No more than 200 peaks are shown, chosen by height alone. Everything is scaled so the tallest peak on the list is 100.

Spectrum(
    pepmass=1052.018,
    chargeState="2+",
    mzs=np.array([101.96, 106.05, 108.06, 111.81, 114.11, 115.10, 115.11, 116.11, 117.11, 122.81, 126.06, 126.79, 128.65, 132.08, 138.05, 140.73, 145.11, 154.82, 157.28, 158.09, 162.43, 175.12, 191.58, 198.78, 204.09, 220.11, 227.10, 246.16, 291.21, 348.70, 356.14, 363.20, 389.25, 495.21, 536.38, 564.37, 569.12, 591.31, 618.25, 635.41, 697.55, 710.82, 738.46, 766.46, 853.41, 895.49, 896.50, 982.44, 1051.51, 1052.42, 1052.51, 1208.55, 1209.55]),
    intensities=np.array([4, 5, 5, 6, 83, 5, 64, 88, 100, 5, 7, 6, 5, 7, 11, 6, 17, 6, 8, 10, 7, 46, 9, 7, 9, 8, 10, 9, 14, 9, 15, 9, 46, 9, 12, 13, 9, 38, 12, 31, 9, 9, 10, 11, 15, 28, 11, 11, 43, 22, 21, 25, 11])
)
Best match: (+144.10)-K(+144.10)FAMEPEEFDSDTLR
Posterior probability: 99%
Monoisotopic mass: 2102.0234 Da | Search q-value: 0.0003 | Protein: Protein disulfide-isomerase A4 (Pdia4, P08003) | Species: Mus musculus | Order not fixed by the main ion series: K1-F2, P6-E7, F9-D10, S11-D12, T13-L14
Fragment ions: 175.12 y1, 389.25 y3, 591.31 y5, 853.41 y7, 982.44 y8, 1208.55 y10, 564.37 b2, 635.41 b3, 766.46 b4, 895.49 b5, 158.09 y1-NH3, 536.38 a2, 738.46 a4, 227.10 int(EP), 356.14 int(EPE), 145.11 cleaved tag, 114.11 tag reporter, 115.10 tag reporter, 115.11 tag reporter, 116.11 tag reporter, 117.11 tag reporter, 896.50 b5 isotope, 1209.55 y10 isotope

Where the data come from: Source organism: Mus musculus. Experimental condition: material: sperm; itraq mix: Cmtm4 knockout and wild type. The proteins were cleaved with trypsin. Note that the instrument was Q Exactive.